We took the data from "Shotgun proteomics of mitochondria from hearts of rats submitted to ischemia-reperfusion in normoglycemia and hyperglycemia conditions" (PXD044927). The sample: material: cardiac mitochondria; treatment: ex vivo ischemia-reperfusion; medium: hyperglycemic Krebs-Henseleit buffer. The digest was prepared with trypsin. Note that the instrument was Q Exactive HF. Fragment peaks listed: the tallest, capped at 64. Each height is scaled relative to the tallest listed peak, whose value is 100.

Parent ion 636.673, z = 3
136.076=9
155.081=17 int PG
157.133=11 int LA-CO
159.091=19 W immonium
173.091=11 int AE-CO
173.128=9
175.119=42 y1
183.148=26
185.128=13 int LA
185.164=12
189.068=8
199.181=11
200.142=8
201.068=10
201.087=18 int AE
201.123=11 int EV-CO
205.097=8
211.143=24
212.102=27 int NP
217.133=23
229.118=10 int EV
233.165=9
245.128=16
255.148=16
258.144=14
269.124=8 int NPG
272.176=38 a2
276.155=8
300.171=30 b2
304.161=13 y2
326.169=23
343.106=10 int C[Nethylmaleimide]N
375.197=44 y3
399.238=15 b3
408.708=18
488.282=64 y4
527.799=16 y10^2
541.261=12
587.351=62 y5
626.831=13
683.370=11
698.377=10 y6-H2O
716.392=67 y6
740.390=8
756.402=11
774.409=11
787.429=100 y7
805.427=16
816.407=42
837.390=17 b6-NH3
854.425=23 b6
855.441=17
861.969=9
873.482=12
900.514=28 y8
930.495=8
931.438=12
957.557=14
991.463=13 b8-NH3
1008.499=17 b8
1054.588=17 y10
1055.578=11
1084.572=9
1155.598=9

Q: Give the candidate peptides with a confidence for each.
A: WLVLC[Nethylmaleimide]NPGLAEVIAER
P(correct): 99%
Alternatives: none found